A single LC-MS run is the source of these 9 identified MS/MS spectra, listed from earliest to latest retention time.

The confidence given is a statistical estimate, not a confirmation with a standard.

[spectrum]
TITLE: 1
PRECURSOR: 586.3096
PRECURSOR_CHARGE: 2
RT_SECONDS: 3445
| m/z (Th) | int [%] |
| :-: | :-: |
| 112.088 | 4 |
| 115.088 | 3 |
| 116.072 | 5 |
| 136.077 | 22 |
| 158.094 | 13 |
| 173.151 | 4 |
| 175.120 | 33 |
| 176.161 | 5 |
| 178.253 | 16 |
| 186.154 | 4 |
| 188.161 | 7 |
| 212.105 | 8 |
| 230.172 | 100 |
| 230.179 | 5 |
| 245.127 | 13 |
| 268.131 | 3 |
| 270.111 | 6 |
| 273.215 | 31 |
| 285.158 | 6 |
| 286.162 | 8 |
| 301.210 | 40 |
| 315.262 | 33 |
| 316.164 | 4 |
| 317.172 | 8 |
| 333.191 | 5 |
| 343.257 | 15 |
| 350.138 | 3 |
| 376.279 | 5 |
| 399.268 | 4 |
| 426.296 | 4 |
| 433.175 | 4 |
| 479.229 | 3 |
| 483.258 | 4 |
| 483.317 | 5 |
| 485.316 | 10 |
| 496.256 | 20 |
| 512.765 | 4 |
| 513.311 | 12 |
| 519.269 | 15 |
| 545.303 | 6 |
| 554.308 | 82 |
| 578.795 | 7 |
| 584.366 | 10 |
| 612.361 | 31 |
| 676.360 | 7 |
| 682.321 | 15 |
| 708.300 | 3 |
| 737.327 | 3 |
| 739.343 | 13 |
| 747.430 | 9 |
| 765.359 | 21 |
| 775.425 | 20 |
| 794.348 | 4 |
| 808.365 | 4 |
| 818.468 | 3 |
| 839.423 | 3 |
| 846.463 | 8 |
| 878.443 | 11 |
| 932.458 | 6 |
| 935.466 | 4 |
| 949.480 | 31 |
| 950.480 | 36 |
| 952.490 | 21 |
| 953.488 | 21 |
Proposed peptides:
* [TMT6plex]-LM[Oxidation]GEYASR - 0.99
PTMs: a TMT 6/10/11-plex tag on the N-terminus and oxidation on M2
Calculated monoisotopic mass: 1170.5906 Da
Backbone bonds with an ion: 5 of 7
Protein match: Lipolytic protein G-D-S-L family (Dhaf_4411, B8FVL4)
Neutral mass: 1170.605 Da
Ion assignments: imm R-NH3 (112.088), imm Y (136.077), y1-NH3 (158.094), y1 (175.120), tag ion (230.172), y2-NH3 (245.127), a1 (315.262), y3-NH3 (316.164), y3 (333.191), b1 (343.257), internal-GEY (350.138), b2-CH4SO (426.296), y4-NH3 (479.229), b3-CH4SO (483.317), y4 (496.256), prec-CH4SO^2 (554.308), b4-CH4SO (612.361), b4 (676.360), y6 (682.321), y7-CH4SO (765.359), b5-CH4SO (775.425), b5 (839.423), b6-CH4SO (846.463)

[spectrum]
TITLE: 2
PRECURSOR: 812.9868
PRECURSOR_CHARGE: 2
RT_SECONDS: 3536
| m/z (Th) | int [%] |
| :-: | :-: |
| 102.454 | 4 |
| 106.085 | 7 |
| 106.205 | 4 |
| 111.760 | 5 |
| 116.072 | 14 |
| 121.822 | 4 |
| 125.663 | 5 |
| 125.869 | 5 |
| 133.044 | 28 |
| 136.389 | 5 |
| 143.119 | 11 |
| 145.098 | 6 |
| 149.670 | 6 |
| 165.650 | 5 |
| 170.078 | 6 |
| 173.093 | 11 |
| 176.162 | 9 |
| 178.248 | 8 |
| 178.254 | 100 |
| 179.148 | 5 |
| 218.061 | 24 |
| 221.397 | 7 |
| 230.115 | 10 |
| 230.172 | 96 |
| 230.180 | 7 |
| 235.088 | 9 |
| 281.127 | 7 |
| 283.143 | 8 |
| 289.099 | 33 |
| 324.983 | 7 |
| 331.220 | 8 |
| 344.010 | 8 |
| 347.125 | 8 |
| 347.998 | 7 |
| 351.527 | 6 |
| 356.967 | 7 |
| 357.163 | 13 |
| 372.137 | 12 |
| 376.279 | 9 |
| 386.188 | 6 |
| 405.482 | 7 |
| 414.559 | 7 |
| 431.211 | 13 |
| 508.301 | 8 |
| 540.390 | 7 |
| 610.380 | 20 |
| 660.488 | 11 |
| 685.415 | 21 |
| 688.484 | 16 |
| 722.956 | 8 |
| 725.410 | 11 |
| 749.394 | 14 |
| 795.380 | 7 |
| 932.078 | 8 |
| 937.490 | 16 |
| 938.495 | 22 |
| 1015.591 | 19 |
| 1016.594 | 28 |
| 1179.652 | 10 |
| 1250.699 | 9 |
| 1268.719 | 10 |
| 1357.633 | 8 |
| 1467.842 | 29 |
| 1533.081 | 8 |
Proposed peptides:
* [TMT6plex]-TK[TMT6plex]PDDYAK[TMT6plex] - 0.90
PTMs: a TMT 6/10/11-plex tag on the N-terminus, a TMT 6/10/11-plex tag on K2 and a TMT 6/10/11-plex tag on K8
Calculated monoisotopic mass: 1623.9441 Da
Backbone bonds with an ion: 5 of 7
Protein match: L-seryl-tRNA(Sec) selenium transferase (selA, B8FUK2)
Neutral mass: 1623.959 Da
Ion assignments: tag ion (230.172), b1 (331.220), y1 (376.279), b5^2 (508.301), y3 (610.380), a2 (660.488), b2 (688.484), y4 (725.410), y6 (937.490), b5 (1015.591)

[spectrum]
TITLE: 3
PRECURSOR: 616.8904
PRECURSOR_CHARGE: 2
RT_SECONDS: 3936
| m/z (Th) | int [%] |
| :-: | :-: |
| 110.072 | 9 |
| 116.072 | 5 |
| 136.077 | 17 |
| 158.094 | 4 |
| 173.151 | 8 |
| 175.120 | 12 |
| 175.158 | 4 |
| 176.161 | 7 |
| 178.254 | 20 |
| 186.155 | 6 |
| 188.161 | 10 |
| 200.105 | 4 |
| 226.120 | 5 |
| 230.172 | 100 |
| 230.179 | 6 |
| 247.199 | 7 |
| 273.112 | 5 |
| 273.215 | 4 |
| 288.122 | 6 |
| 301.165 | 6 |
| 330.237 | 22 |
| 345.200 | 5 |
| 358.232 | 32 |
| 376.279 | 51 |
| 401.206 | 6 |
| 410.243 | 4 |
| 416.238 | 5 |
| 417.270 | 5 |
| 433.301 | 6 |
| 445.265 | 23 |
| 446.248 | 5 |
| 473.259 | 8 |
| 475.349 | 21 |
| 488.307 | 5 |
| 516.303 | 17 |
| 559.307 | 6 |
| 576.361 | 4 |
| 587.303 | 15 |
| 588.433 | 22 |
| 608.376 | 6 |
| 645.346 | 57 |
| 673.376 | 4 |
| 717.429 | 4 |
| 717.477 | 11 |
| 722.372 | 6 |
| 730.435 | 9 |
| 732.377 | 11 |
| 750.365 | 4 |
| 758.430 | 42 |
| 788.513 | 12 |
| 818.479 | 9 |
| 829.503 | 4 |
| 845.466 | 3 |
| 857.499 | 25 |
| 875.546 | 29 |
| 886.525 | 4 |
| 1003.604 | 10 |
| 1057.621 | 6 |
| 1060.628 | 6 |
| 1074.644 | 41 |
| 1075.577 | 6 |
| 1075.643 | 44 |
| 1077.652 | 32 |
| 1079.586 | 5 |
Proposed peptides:
* [TMT6plex]-QSAELVK[TMT6plex] - 0.99
PTMs: a TMT 6/10/11-plex tag on the N-terminus and a TMT 6/10/11-plex tag on K7
Calculated monoisotopic mass: 1231.7542 Da
Backbone bonds with an ion: 6 of 6
Protein match: TraB family protein (Dhaf_2666, B8FW80)
Neutral mass: 1231.766 Da
Ion assignments: tag ion (230.172), internal-SAE (288.122), a1 (330.237), b1 (358.232), y1 (376.279), internal-SAEL (401.206), a2 (417.270), b2 (445.265), y2 (475.349), a3 (488.307), b3 (516.303), y3 (588.433), prec-NH3^2 (608.376), b4 (645.346), y4 (717.477), a5 (730.435), b5 (758.430), y5 (788.513), a6 (829.503), b6 (857.499), y6 (875.546)

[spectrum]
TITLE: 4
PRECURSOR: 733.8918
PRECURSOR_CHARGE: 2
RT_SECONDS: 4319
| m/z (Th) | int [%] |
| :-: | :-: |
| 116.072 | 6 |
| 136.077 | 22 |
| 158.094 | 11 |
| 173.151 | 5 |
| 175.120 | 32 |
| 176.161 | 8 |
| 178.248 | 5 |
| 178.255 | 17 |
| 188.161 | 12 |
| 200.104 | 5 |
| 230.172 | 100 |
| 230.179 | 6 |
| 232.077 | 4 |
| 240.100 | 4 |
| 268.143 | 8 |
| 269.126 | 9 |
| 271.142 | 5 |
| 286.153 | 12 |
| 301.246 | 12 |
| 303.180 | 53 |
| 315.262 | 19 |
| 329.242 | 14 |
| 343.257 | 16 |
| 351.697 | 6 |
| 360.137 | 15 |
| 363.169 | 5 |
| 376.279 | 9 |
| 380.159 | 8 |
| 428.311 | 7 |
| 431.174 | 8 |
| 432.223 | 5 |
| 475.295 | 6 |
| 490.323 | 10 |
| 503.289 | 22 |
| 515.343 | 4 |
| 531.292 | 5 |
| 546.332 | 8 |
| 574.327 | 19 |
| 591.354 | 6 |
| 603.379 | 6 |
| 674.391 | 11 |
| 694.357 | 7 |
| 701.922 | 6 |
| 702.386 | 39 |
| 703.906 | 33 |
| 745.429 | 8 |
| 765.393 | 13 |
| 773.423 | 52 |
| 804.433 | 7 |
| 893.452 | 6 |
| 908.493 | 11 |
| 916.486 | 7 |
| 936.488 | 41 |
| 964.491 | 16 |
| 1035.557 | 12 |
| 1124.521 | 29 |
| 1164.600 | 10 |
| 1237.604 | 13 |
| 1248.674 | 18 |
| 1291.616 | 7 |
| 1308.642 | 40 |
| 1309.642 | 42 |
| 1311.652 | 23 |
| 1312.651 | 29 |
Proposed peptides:
* [TMT6plex]-LC[Carbamidomethyl]AQAYVEQR - 0.99
PTMs: a TMT 6/10/11-plex tag on the N-terminus and carbamidomethylation on C2
Calculated monoisotopic mass: 1465.7550 Da
Backbone bonds with an ion: 9 of 9
Protein match: Glycine--tRNA ligase alpha subunit (glyQ, B8FUJ1)
Neutral mass: 1465.769 Da
Ion assignments: imm Y (136.077), y1-NH3 (158.094), y1 (175.120), internal-AQ (200.104), tag ion (230.172), internal-C[Carbamidomethyl]A (232.077), internal-AQA (271.142), y2-NH3 (286.153), y2 (303.180), a1 (315.262), b1 (343.257), internal-C[Carbamidomethyl]AQ (360.137), internal-QAY (363.169), internal-C[Carbamidomethyl]AQA (431.174), y3 (432.223), a2 (475.295), b2 (503.289), y4 (531.292), a3 (546.332), b3 (574.327), a4 (674.391), y5 (694.357), b4 (702.386), a5 (745.429), y6 (765.393), b5 (773.423), y7 (893.452), a6 (908.493), b6 (936.488), y8 (964.491), b7 (1035.557), y9 (1124.521), b8 (1164.600)

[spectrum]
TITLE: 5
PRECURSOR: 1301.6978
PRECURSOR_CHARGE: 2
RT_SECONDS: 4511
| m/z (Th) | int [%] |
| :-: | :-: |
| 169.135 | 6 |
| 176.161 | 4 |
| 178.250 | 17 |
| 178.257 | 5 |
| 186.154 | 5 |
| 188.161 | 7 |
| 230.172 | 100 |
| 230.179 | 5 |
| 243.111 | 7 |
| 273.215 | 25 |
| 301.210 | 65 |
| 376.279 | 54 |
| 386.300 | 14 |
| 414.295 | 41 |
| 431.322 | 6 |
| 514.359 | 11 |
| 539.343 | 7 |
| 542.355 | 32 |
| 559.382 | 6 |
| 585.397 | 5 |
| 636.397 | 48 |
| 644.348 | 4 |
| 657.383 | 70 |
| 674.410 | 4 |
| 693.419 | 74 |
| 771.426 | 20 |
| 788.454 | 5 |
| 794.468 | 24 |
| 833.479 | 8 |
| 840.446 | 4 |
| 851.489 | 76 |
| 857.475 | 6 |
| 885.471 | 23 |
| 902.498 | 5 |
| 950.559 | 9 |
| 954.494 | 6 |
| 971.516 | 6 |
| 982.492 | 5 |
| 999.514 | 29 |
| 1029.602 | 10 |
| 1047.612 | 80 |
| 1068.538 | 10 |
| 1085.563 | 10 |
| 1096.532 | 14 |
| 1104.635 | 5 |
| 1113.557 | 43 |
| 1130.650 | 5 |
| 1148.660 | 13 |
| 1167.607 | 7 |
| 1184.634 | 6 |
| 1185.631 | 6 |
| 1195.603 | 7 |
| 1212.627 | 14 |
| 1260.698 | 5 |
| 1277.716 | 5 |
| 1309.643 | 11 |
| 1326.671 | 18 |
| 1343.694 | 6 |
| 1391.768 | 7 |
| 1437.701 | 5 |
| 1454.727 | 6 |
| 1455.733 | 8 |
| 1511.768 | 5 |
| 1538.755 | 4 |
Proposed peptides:
* [TMT6plex]-ALQDNNNNVNQTPVGTGPYK[TMT6plex] - 0.99
PTMs: a TMT 6/10/11-plex tag on the N-terminus and a TMT 6/10/11-plex tag on K20
Calculated monoisotopic mass: 2601.3553 Da
Backbone bonds with an ion: 19 of 19
Protein match: 4-phytase (Dhaf_0453, B8G1Z7)
Neutral mass: 2601.381 Da
Ion assignments: tag ion (230.172), internal-NQ (243.111), a1 (273.215), b1 (301.210), y1 (376.279), a2 (386.300), b2 (414.295), a3 (514.359), y2 (539.343), b3 (542.355), y3 (636.397), b4 (657.383), y4 (693.419), b5 (771.426), y5 (794.468), y6-H2O (833.479), y6 (851.489), a6 (857.475), b6 (885.471), y7 (950.559), a7 (971.516), b7-NH3 (982.492), b7 (999.514), y8-H2O (1029.602), y8 (1047.612), a8 (1085.563), b8-NH3 (1096.532), b8 (1113.557), y9-H2O (1130.650), y9 (1148.660), a9 (1184.634), a9+i (1185.631), b9-NH3 (1195.603), b9 (1212.627), b10-NH3 (1309.643), b10 (1326.671), b11-NH3 (1437.701), b11 (1454.727), b11+i (1455.733), b12-NH3 (1538.755)

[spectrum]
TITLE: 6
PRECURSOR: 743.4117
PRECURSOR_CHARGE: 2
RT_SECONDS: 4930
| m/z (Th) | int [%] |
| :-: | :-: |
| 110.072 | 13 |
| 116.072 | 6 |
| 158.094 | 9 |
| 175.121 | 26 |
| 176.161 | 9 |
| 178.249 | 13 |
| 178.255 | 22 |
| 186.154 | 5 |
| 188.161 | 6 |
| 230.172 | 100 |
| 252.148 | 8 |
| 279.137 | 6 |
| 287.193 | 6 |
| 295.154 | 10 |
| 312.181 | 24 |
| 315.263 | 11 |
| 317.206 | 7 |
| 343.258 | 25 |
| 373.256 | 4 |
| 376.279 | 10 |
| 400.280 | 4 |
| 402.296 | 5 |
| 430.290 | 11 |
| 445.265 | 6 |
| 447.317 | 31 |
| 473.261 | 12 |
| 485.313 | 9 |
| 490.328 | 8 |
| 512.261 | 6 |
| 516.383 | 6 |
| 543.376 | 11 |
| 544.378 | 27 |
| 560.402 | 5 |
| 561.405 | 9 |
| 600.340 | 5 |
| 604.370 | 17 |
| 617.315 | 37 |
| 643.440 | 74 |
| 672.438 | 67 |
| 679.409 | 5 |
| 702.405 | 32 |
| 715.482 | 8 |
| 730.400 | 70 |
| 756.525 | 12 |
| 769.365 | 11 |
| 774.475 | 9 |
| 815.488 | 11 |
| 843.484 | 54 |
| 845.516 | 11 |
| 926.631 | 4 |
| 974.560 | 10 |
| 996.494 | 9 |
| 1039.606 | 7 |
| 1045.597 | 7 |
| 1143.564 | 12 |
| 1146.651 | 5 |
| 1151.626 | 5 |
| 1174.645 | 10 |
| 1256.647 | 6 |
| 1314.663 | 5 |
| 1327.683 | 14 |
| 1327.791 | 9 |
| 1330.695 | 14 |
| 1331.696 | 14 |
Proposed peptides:
* [TMT6plex]-LFNLGAEAEHR - 0.99
PTMs: a TMT 6/10/11-plex tag on the N-terminus
Calculated monoisotopic mass: 1484.7939 Da
Backbone bonds with an ion: 10 of 10
Protein match: Ribosomal RNA small subunit methyltransferase G (rsmG, Q24MA0)
Neutral mass: 1484.809 Da
Ion assignments: imm H (110.072), y1-NH3 (158.094), y1 (175.121), tag ion (230.172), y2-NH3 (295.154), y2 (312.181), a1 (315.263), b1 (343.258), b2 (490.328), y4 (512.261), b3 (604.370), y7 (769.365), b5 (774.475), b6 (845.516), b7 (974.560), y9 (996.494), b8 (1045.597), y10 (1143.564), a9 (1146.651), b9 (1174.645)

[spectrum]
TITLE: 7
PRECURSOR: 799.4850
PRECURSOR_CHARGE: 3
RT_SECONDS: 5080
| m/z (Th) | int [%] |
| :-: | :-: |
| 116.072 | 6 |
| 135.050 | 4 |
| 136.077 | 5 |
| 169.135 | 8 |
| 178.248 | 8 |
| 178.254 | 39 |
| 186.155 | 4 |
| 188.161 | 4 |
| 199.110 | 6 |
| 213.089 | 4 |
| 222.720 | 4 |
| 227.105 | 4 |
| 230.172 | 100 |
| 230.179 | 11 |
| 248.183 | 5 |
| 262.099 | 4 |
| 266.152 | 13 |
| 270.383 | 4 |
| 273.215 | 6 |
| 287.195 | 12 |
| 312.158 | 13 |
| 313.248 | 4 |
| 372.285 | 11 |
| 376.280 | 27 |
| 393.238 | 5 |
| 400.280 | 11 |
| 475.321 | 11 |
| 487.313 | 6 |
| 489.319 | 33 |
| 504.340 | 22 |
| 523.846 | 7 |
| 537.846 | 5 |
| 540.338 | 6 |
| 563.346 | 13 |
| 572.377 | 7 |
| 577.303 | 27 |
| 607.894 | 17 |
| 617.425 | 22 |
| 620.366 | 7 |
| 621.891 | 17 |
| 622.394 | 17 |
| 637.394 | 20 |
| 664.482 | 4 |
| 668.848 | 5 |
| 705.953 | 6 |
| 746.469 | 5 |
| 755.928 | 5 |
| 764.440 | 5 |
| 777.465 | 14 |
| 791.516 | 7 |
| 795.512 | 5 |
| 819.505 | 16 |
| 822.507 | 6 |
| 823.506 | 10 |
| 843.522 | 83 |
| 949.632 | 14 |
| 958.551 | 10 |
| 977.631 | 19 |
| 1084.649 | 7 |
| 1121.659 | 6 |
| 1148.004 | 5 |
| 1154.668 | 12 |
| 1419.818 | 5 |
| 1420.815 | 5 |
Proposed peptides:
* [TMT6plex]-GLYGK[TMT6plex]PPAPVDPEIQK[TMT6plex] - 0.99
PTMs: a TMT 6/10/11-plex tag on the N-terminus, a TMT 6/10/11-plex tag on K5 and a TMT 6/10/11-plex tag on K16
Calculated monoisotopic mass: 2395.4084 Da
Backbone bonds with an ion: 13 of 15
Protein match: Acetyl-CoA carboxylase, biotin carboxyl carrier protein (Dhaf_3508, B8FQ65)
Neutral mass: 2395.433 Da
Ion assignments: imm Y (136.077), internal-PE-CO (199.110), internal-DP (213.089), internal-PE (227.105), tag ion (230.172), internal-PPA (266.152), b1 (287.195), internal-PVD (312.158), a2 (372.285), y1 (376.280), b2 (400.280), y2-NH3 (487.313), b5^2 (489.319), y2 (504.340), b6^2 (537.846), b3 (563.346), internal-PPAPVD (577.303), y3 (617.425), b4 (620.366), b8^2 (621.891), b8^2+i (622.394), y4 (746.469), b11^2 (777.465), y5 (843.522), a5 (949.632), y6 (958.551), b5 (977.631), y8 (1154.668), y11 (1419.818), y11+i (1420.815)

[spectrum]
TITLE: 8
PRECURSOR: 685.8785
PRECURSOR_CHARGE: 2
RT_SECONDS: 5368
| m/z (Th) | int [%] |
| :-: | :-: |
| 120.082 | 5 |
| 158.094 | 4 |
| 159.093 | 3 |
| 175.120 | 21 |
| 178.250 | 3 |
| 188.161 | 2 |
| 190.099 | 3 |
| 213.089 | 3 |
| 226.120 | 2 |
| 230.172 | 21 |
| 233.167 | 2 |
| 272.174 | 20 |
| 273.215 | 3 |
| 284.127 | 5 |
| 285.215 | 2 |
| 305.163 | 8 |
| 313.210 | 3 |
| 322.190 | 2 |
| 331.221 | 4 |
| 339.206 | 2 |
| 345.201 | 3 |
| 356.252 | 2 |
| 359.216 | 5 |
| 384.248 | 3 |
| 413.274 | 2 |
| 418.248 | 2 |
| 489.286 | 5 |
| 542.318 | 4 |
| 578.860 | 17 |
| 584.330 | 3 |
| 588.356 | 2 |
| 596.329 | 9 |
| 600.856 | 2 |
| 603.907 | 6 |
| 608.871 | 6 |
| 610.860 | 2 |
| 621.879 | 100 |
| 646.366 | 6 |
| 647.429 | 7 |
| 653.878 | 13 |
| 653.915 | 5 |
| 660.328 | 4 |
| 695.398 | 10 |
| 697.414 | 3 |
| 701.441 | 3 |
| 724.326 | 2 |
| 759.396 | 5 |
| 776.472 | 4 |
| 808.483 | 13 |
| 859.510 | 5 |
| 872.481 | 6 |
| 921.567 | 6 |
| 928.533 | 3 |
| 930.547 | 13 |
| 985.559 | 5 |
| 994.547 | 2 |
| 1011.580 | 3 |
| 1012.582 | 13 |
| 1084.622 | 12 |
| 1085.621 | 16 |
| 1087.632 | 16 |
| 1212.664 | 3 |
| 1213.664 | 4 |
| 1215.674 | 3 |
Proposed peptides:
* [TMT6plex]-M[Oxidation]AM[Oxidation]EVLLFR - 0.90
PTMs: a TMT 6/10/11-plex tag on the N-terminus, oxidation on M1 and oxidation on M3
Calculated monoisotopic mass: 1369.7301 Da
Backbone bonds with an ion: 5 of 8
Protein match: Nitrate reductase gamma subunit (Dhaf_0256, B8G0Q5)
Neutral mass: 1369.742 Da
Ion assignments: imm F (120.082), y1-NH3 (158.094), y1 (175.120), tag ion (230.172), y2-NH3 (305.163), y2 (322.190), b2-CH4SO (384.248), y3-NH3 (418.248), y5 (647.429), prec-CH4SO^2 (653.878), b4-CH4SO (660.328), b4 (724.326), b5-CH4SO (759.396), y6 (776.472), y7-CH4SO (859.510), b6-CH4SO (872.481), y8-CH4SO (930.547), y8 (994.547)

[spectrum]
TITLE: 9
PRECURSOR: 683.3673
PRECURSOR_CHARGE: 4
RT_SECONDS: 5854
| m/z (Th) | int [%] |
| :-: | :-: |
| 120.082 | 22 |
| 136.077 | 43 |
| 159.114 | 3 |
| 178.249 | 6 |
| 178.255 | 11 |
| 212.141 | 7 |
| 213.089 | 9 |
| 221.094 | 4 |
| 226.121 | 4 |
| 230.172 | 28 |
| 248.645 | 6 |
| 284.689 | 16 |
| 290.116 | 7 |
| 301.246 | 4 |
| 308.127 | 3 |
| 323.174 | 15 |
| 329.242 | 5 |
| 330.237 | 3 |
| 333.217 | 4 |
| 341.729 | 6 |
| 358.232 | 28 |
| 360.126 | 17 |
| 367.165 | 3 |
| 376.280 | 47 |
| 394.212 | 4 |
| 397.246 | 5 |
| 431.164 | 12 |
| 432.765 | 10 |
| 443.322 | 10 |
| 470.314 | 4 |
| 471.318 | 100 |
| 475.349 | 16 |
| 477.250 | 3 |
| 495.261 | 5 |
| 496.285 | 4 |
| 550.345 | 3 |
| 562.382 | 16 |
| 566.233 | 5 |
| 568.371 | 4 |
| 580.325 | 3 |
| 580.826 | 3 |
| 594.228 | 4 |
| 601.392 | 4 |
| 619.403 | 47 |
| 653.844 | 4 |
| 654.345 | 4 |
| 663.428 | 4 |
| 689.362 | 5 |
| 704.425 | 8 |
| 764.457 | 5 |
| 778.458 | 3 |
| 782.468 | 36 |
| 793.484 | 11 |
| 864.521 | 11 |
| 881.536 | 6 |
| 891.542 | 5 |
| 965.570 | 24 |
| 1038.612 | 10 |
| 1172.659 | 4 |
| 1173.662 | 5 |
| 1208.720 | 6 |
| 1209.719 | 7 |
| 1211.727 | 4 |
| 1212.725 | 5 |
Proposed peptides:
* [TMT6plex]-QIPPQATPDM[Oxidation]AYGSFVYGSVK[TMT6plex] - 0.99
PTMs: a TMT 6/10/11-plex tag on the N-terminus, oxidation on M10 and a TMT 6/10/11-plex tag on K21
Calculated monoisotopic mass: 2729.4140 Da
Backbone bonds with an ion: 13 of 20
Protein match: 4-phytase (Dhaf_0453, B8G1Z7)
Neutral mass: 2729.440 Da
Ion assignments: imm F (120.082), imm Y (136.077), internal-PD (213.089), internal-YG (221.094), internal-PQ (226.121), tag ion (230.172), internal-YGS-H2O (290.116), internal-YGS (308.127), internal-PPQ (323.174), a1 (330.237), b1 (358.232), internal-PDM[Oxidation] (360.126), y1 (376.280), internal-PPQA (394.212), internal-PDM[Oxidation]A (431.164), a2 (443.322), b2 (471.318), y2 (475.349), internal-PPQAT (495.261), y3 (562.382), b3 (568.371), internal-PDM[Oxidation]AY (594.228), y4-H2O (601.392), y4 (619.403), y5-H2O (764.457), y5 (782.468), b5 (793.484), b6 (864.521), y6 (881.536), b7 (965.570), y9 (1172.659), y9+i (1173.662)
Probably co-isolated: [TMT6plex]-VFIDISSK[TMT6plex] (2+, m/z 683.93): y3 (550.345), y4 (663.428), b4 (704.425), y5 (778.458), y6 (891.542), y7 (1038.612)

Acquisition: Taxon: Desulfitobacterium hafniense DCB-2. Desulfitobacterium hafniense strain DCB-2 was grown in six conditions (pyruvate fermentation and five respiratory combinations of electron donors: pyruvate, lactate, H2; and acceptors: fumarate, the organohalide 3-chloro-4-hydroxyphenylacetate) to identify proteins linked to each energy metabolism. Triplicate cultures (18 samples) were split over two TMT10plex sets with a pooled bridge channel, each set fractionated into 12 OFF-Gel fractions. Experimental condition: strain: DCB-2; material: cells; extract: OFF-Gel peptide fraction; fraction: 06. Digestion protease: trypsin. Mass spectrometer Orbitrap Fusion Lumos, fragmentation HCD.